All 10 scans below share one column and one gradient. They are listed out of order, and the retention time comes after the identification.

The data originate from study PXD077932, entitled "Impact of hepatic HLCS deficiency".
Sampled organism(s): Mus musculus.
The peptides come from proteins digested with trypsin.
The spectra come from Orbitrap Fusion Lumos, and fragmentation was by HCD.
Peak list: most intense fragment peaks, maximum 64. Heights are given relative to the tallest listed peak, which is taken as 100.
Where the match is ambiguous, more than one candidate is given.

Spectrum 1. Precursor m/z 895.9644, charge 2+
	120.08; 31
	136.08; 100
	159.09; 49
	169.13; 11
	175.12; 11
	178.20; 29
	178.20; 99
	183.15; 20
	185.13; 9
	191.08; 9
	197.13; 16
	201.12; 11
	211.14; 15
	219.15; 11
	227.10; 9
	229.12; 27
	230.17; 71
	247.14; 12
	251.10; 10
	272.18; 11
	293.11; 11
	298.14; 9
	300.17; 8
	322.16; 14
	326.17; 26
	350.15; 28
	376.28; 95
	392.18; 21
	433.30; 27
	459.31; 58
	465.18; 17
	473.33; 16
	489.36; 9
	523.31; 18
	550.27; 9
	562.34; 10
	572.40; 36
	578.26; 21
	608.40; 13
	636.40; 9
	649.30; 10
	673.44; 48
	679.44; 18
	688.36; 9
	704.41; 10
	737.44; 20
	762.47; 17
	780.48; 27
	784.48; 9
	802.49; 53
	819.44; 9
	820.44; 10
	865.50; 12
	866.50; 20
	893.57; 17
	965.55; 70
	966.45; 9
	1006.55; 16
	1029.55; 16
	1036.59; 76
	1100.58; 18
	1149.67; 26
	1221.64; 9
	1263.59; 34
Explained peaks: y1 +K[TMT6plex] at 376.28, y2 +M[Oxidation] at 523.31, y3 +I at 636.40, y4 +T at 737.44, y6 +YE at 1029.55, y7 +A at 1100.58, b2 +LD at 229.12, b3 +Y at 392.18, b4 +W at 578.26, y2-CH4SO at 459.31, y3-CH4SO at 572.40, y4-CH4SO at 673.44, y5-CH4SO at 802.49, y6-CH4SO at 965.55, y7-CH4SO at 1036.59, y8-CH4SO at 1149.67, a2 at 201.12, a4 at 550.27, DYW internal at 465.18, imm. Y at 136.08, imm. W at 159.09, cleaved tag at 230.17
Assignment: LDYWLAYETIM[Oxidation]K[TMT6plex]
Chance of being right: 99%
Next best: none close
Recorded at 59.4 min

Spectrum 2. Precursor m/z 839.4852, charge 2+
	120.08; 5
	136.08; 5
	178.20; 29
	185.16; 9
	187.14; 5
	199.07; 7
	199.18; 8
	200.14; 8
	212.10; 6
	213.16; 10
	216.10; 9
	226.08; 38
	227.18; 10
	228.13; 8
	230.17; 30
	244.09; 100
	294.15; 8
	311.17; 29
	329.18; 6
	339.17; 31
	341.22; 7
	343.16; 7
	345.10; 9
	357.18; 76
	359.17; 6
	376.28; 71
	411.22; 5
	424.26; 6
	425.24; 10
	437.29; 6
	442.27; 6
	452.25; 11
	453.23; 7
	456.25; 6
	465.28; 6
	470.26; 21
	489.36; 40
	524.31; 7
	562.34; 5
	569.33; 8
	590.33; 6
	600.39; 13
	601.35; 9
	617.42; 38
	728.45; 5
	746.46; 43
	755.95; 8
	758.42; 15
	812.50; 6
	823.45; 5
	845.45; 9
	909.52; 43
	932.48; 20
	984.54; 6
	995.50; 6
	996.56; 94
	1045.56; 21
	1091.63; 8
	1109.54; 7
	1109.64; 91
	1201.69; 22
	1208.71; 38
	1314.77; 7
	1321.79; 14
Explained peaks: y1 +K[TMT6plex] at 376.28, y2 +L at 489.36, y3 +Q at 617.42, y4 +E at 746.46, y5 +Y at 909.52, y6 +S at 996.56, y7 +L at 1109.64, y8 +V at 1208.71, y9 +L at 1321.79, b2 +EN at 244.09, b3 +I at 357.18, b4 +L at 470.26, b5 +V at 569.33, y3-NH3 at 600.39, y4-H2O at 728.45, y7-H2O at 1091.63, b2-H2O at 226.08, b3-H2O at 339.17, b4-H2O at 452.25, b4-NH3 at 453.23, a2 at 216.10, a3 at 329.18, a4 at 442.27, LV-CO internal at 185.16, IL-CO internal at 199.18, NI-CO internal at 200.14, LV internal at 213.16, IL internal at 227.18, NI internal at 228.13, NIL internal at 341.22, imm. Y at 136.08, cleaved tag at 230.17
Assignment: ENILVLSYEQLK[TMT6plex]
Chance of being right: 99%
Next best: none close
Recorded at 59.0 min

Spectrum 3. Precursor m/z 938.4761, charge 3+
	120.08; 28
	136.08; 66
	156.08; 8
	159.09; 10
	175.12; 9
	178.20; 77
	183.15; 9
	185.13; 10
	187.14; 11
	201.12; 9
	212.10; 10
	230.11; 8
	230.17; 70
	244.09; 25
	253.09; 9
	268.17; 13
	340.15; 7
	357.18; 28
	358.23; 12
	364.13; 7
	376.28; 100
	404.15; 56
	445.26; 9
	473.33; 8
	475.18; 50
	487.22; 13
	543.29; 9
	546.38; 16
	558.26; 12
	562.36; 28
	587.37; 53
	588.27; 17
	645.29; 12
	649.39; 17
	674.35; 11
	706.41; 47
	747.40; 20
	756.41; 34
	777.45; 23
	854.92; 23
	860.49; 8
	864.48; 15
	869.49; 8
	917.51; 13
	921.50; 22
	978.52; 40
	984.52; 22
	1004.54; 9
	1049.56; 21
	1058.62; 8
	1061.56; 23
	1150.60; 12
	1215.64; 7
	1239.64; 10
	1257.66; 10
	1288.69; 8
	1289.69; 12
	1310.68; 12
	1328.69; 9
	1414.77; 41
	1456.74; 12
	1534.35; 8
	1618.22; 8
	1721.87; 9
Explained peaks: y1 +K[TMT6plex] at 376.28, y2 +W at 562.36, y3 +S at 649.39, y4 +G at 706.41, y5 +A at 777.45, y6 +S at 864.48, y7 +G at 921.50, y8 +G at 978.52, y9 +A at 1049.56, y10 +T at 1150.60, b2 +QD at 244.09, b3 +L at 357.18, b6 +FAV at 674.35, b3-NH3 at 340.15, b4-NH3 at 487.22, b5-NH3 at 558.26, TAG-H2O internal at 212.10, TAG internal at 230.11, imm. F at 120.08, imm. W at 159.09, cleaved tag at 230.17
Assignment: QDLFAVDTQTGSVTSLTAGGSAGSWK[TMT6plex]
Chance of being right: 99%
Next best: none close
Recorded at 56.2 min

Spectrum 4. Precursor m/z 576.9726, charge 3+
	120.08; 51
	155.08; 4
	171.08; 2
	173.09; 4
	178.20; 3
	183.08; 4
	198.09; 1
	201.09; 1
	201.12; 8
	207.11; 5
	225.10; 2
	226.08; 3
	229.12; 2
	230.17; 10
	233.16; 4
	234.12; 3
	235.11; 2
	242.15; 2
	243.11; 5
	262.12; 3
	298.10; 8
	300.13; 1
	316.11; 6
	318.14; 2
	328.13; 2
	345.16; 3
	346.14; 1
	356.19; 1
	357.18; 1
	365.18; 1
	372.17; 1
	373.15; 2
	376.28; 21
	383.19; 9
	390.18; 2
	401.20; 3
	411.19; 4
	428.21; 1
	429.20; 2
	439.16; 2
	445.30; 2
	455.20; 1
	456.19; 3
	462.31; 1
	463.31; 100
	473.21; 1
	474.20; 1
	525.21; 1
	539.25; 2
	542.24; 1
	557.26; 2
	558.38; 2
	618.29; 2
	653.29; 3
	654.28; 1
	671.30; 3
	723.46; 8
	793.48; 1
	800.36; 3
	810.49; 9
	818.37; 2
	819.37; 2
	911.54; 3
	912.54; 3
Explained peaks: y1 +K[TMT6plex] at 376.28, y2 +S at 463.31, y4 +FI at 723.46, y5 +S at 810.49, y6 +T at 911.54, b2 +EA at 201.09, b3 +D at 316.11, b4 +I at 429.20, b5 +Q at 557.26, b6 +N at 671.30, b7 +F at 818.37, y2-H2O at 445.30, y3-H2O at 558.38, b2-H2O at 183.08, b3-H2O at 298.10, b4-H2O at 411.19, b5-H2O at 539.25, b6-H2O at 653.29, b6-NH3 at 654.28, b7-H2O at 800.36, a2 at 173.09, a4 at 401.20, IS internal at 201.12, SF-CO internal at 207.11, DI internal at 229.12, NF-CO internal at 234.12, SF internal at 235.11, IQ internal at 242.15, QN internal at 243.11, NF internal at 262.12, IQN internal at 356.19, DIQ internal at 357.18, QNF internal at 390.18, ADIQ internal at 428.21, imm. F at 120.08, cleaved tag at 230.17, b7 isotope at 819.37, y6 isotope at 912.54
Assignment: EADIQNFTSFISK[TMT6plex]
Chance of being right: 99%
Next best: none close
Recorded at 56.9 min

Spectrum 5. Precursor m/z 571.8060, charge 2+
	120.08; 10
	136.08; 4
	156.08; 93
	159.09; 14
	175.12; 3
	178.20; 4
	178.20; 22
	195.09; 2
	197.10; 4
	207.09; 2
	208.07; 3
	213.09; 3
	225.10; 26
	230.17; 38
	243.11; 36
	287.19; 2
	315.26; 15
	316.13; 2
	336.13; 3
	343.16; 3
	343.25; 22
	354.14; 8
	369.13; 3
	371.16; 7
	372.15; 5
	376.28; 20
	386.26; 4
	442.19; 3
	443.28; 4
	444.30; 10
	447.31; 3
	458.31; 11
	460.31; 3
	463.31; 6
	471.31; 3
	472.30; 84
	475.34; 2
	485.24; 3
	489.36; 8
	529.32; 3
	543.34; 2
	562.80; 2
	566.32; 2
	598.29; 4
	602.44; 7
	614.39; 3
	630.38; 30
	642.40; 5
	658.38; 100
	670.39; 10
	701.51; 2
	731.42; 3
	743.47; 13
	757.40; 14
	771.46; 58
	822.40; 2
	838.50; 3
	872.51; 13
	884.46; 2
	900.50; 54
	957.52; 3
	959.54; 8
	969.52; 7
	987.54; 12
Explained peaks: y1 +H at 156.08, y2 +S at 243.11, y3 +E at 372.15, y4 +L at 485.24, b1 +[TMT6plex]-I at 343.25, b2 +E at 472.30, b3 +W at 658.38, b4 +L at 771.46, b5 +E at 900.50, b6 +S at 987.54, y2-H2O at 225.10, y3-H2O at 354.14, b6-H2O at 969.52, a1 at 315.26, a2 at 444.30, a3 at 630.38, a4 at 743.47, a5 at 872.51, a6 at 959.54, p-H2O 2+ at 562.80, EW internal at 316.13, imm. W at 159.09, cleaved tag at 230.17
Assignment: [TMT6plex]-IEWLESH
Chance of being right: 99%
Next best: none close
Recorded at 51.2 min

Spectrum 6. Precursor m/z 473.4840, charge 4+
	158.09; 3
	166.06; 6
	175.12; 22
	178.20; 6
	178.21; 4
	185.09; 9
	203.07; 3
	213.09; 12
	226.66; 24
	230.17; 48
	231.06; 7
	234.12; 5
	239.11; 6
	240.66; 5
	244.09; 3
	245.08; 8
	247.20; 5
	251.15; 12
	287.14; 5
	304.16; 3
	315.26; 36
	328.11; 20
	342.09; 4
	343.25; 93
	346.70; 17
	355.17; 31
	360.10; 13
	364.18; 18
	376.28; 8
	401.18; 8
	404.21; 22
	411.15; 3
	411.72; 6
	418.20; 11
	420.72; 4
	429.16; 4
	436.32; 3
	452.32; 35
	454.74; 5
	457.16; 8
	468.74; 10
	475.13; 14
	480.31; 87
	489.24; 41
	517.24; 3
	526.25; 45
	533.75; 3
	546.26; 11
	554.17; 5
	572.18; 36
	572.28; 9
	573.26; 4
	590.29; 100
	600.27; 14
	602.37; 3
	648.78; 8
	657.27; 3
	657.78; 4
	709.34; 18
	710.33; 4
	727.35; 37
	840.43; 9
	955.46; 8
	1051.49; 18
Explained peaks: y1 +R at 175.12, y2 +E at 304.16, y3 +N at 418.20, y4 +A at 489.24, y5 +T at 590.29, y6 +H at 727.35, y6 2+ at 364.18, y7 +I at 840.43, y7 2+ at 420.72, y8 +D at 955.46, y10 2+ +DE at 600.27, y11 2+ +N[Deamidated] at 657.78, b1 +[TMT6plex]-L at 343.25, b2 +H at 480.31, b2 2+ at 240.66, b4 2+ +PN[Deamidated] at 346.70, b5 2+ +D at 404.21, b6 2+ +E at 468.74, b7 +D at 1051.49, b7 2+ at 526.25, y1-NH3 at 158.09, y2-NH3 at 287.14, y3-NH3 at 401.18, y5-H2O at 572.28, y5-NH3 at 573.26, y6-H2O at 709.34, y6-NH3 at 710.33, y6-H2O 2+ at 355.17, y7-H2O 2+ at 411.72, y9-H2O 2+ at 533.75, y11-H2O 2+ at 648.78, b7-H2O 2+ at 517.24, a1 at 315.26, a2 at 452.32, PN[Deamidated]-CO internal at 185.09, N[Deamidated]D-CO internal at 203.07, PN[Deamidated] internal at 213.09, N[Deamidated]D internal at 231.06, HT internal at 239.11, NE internal at 244.09, DE internal at 245.08, IH internal at 251.15, PN[Deamidated]D internal at 328.11, N[Deamidated]DE-H2O internal at 342.09, N[Deamidated]DE internal at 360.10, PN[Deamidated]DE internal at 457.16, N[Deamidated]DED internal at 475.13, PN[Deamidated]DED internal at 572.18, cleaved tag at 230.17
Assignment: [TMT6plex]-LHPN[Deamidated]DEDIHTANER
Chance of being right: 99%
Next best: none close
Recorded at 21.0 min

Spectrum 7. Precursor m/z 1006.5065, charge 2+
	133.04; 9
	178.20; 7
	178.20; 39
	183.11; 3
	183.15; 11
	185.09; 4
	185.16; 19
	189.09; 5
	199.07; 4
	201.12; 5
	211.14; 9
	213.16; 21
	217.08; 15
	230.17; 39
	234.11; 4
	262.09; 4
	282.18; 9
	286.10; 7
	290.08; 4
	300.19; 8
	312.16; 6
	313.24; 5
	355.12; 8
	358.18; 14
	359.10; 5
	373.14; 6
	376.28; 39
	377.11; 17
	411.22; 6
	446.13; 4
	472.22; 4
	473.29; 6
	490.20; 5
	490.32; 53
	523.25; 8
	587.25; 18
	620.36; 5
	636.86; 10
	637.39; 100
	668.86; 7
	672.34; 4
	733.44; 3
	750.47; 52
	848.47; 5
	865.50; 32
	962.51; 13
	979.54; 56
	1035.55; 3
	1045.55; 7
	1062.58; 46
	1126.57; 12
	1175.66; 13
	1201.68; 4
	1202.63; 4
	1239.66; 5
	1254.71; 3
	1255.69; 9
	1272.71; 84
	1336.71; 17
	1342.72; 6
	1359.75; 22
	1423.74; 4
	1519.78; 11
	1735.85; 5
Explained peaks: y1 +K[TMT6plex] at 376.28, y2 +N at 490.32, y3 +F at 637.39, y4 +I at 750.47, y5 +D at 865.50, y6 +N at 979.54, y7 +M[Oxidation] at 1126.57, y8 +L at 1239.66, y9 +P at 1336.71, y9 2+ at 668.86, y10 +S at 1423.74, b2 +VL at 213.16, b3 +S at 300.19, y2-NH3 at 473.29, y3-NH3 at 620.36, y4-NH3 at 733.44, y5-NH3 at 848.47, y6-NH3 at 962.51, y7-CH4SO at 1062.58, y8-CH4SO at 1175.66, y9-CH4SO at 1272.71, y9-CH4SO 2+ at 636.86, y10-CH4SO at 1359.75, y11-CH4SO at 1519.78, y13-CH4SO at 1735.85, b3-H2O at 282.18, b4-H2O at 411.22, a2 at 185.16, LS-H2O internal at 183.11, PL-CO internal at 183.15, SP internal at 185.09, SE-CO internal at 189.09, SE-H2O internal at 199.07, LS internal at 201.12, PL internal at 211.14, SE internal at 217.08, M[Oxidation]N internal at 262.09, EC[Carbamidomethyl] internal at 290.08, PLM[Oxidation] internal at 358.18, SEC[Carbamidomethyl]-H2O internal at 359.10, SEC[Carbamidomethyl] internal at 377.11, PLM[Oxidation]N internal at 472.22, LSEC[Carbamidomethyl] internal at 490.20, PLM[Oxidation]ND internal at 587.25, imm. C(cam) at 133.04, cleaved tag at 230.17
Assignment: VLSEC[Carbamidomethyl]SPLM[Oxidation]NDIFNK[TMT6plex]
Chance of being right: 99%
Next best: none close
Recorded at 50.4 min

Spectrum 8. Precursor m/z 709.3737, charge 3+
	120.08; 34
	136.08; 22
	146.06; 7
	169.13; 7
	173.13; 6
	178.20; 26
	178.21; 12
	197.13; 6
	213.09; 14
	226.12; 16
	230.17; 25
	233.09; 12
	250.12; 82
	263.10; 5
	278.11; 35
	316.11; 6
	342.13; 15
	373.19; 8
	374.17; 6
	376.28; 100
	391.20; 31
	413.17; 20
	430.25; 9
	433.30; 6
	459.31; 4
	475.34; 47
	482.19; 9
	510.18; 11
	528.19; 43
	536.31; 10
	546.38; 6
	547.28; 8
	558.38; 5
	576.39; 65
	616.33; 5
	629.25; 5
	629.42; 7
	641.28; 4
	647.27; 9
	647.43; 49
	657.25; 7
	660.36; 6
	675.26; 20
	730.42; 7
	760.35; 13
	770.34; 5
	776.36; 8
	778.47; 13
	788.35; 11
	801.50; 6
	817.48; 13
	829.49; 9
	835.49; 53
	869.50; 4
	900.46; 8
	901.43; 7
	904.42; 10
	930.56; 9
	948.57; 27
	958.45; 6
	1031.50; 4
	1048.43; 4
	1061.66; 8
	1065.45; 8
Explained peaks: y1 +K[TMT6plex] at 376.28, y2 +V at 475.34, y3 +T at 576.39, y4 +A at 647.43, y5 +M at 778.47, y6 +G at 835.49, y7 +L at 948.57, y8 +L at 1061.66, b2 +NY at 278.11, b3 +I at 391.20, b9 at 1065.45, y3-H2O at 558.38, y4-H2O at 629.42, y6-H2O at 817.48, y7-H2O at 930.56, b3-H2O at 373.19, b3-NH3 at 374.17, b9-NH3 at 1048.43, a2 at 250.12, PD internal at 213.09, DF internal at 263.10, DEA internal at 316.11, PDE internal at 342.13, PDEA internal at 413.17, PDEAD internal at 528.19, PDEADF internal at 675.26, imm. F at 120.08, imm. Y at 136.08, cleaved tag at 230.17
Assignment: NYIPDEADFLLGMATVK[TMT6plex]
Chance of being right: 99%
Next best: none close
Recorded at 69.3 min

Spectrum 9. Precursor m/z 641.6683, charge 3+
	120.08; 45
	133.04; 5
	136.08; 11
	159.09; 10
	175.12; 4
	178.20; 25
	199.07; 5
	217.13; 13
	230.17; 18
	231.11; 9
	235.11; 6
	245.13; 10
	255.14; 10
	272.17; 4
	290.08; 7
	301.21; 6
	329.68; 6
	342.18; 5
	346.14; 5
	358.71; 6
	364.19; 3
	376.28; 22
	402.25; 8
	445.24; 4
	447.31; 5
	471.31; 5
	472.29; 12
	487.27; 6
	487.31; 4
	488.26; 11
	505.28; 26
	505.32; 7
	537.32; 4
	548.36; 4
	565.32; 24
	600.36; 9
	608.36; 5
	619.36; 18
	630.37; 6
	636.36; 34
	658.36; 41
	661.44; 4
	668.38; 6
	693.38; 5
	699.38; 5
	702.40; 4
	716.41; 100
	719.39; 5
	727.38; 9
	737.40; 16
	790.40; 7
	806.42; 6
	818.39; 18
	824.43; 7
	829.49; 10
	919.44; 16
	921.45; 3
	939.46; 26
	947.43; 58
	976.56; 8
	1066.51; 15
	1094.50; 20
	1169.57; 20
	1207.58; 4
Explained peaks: y1 +R at 175.12, y2 +P at 272.17, y4 +LS at 472.29, y5 +F at 619.36, y6 +P at 716.41, y6 2+ at 358.71, y7 +L at 829.49, y8 +F at 976.56, b2 +[TMT6plex]-EE at 488.26, b3 +K[Acetyl] at 658.36, b3 2+ at 329.68, b4 +C[Carbamidomethyl] at 818.39, b5 +E at 947.43, b6 +F at 1094.50, b7 +L at 1207.58, y2-NH3 at 255.14, y3-NH3 at 342.18, y6-NH3 at 699.38, a3 at 630.37, a4 at 790.40, a5 at 919.44, a6 at 1066.51, PF-CO internal at 217.13, PF internal at 245.13, C[Carbamidomethyl]E internal at 290.08, PFLS internal at 445.24, FLPF internal at 505.28, imm. F at 120.08, imm. C(cam) at 133.04, cleaved tag at 230.17
Assignment: [TMT6plex]-EEK[Acetyl]C[Carbamidomethyl]EFLPFLSPR
Chance of being right: 90%
Next best: none close
Recorded at 62.4 min

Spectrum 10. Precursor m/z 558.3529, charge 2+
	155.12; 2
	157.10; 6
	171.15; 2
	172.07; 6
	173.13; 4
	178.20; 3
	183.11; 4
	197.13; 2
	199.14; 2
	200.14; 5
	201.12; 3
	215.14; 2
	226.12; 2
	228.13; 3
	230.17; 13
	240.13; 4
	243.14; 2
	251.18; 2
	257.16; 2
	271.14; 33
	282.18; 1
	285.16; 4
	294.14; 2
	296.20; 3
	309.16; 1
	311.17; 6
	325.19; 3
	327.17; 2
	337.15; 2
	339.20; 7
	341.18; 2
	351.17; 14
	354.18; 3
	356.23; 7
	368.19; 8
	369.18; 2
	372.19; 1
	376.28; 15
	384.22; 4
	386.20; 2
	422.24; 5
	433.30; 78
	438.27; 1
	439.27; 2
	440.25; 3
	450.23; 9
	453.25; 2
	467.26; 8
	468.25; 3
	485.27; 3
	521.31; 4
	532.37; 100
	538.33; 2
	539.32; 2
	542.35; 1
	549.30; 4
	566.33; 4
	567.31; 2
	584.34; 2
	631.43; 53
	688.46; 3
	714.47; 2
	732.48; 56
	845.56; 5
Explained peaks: y1 +K[TMT6plex] at 376.28, y2 +G at 433.30, y3 +V at 532.37, y4 +V at 631.43, y5 +T at 732.48, y6 +L at 845.56, b2 +VG at 157.10, b3 +N at 271.14, b4 +L at 384.22, b5 +T at 485.27, b6 +V at 584.34, y5-H2O at 714.47, b5-H2O at 467.26, b5-NH3 at 468.25, b6-H2O at 566.33, b6-NH3 at 567.31, a3 at 243.14, a4 at 356.23, VV-CO internal at 171.15, GN internal at 172.07, TV-CO internal at 173.13, TV-H2O internal at 183.11, LT-H2O internal at 197.13, VV internal at 199.14, NL-CO internal at 200.14, TV internal at 201.12, LT internal at 215.14, NL internal at 228.13, GNL internal at 285.16, GNLT internal at 386.20, cleaved tag at 230.17
Assignment: VGNLTVVGK[TMT6plex]
Chance of being right: 99%
Next best: none close
Recorded at 29.5 min